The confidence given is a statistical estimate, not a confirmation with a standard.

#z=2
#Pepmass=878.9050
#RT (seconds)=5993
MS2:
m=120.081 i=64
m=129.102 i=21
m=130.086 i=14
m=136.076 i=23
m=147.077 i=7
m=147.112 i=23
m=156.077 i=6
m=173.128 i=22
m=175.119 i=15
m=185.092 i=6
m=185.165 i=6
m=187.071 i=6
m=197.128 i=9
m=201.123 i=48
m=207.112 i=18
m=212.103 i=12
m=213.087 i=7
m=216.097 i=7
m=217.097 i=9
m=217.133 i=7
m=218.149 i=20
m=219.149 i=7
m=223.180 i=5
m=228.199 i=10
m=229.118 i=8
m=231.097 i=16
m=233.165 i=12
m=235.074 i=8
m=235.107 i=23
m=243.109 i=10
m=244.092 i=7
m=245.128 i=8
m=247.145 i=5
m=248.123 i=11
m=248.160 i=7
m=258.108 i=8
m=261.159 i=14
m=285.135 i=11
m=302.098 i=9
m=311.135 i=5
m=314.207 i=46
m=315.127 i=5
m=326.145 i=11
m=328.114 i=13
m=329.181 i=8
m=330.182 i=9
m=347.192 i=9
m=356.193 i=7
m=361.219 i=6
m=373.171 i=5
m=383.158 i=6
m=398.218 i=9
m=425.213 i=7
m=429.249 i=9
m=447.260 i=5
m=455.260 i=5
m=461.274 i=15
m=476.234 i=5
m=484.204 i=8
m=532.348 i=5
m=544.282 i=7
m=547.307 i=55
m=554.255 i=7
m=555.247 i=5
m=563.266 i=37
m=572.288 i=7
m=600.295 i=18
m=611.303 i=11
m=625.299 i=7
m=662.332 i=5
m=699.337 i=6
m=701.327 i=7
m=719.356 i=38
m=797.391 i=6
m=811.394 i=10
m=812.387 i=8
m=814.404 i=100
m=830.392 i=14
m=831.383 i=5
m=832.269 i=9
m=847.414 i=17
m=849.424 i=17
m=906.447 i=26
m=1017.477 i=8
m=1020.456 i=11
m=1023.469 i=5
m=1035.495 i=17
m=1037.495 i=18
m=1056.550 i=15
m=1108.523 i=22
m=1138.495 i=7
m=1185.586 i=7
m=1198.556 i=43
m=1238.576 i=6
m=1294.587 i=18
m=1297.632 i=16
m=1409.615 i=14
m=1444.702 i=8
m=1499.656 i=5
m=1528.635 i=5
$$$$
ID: FSLDGEAW(+3.99)QGVSEEAK (probable, 90%)
Chemical formula: C76H113N19O29; Calculated monoisotopic mass: 1755.7952 Da; Intensity explained: 35%; Bond coverage: 13 of 15; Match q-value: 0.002
Assignments:
147.112  y1 +K
218.149  y2 +A
347.192  y3 +E
476.234  y4 +E
563.266  y5 +S
662.332  y6 +V
719.356  y7 +G
847.414  y8 +Q
1037.495  y9 +W(+3.99)
1108.523  y10 +A
1294.587  y12 +GE
1409.615  y13 +D
235.107  b2 +FS
129.102  y1-H2O
130.086  y1-NH3
201.123  y2-NH3
329.181  y3-H2O
830.392  y8-NH3
217.097  b2-H2O
330.182  b3-H2O
207.112  a2
258.108  int(GEA)
302.098  int(DGE)
373.171  int(SLDG)
120.081  imm. F

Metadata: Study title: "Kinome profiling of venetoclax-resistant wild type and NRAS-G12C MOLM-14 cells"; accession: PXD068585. The sample was prepared from Homo sapiens. Experimental condition: strain: MOLM-14; material: cells; genotype: NRAS G12C; extract: multiplexed kinase inhibitor bead enrichment. The protease used was trypsin. The mass spectrometer used was Q Exactive HF, with HCD as the fragmentation method.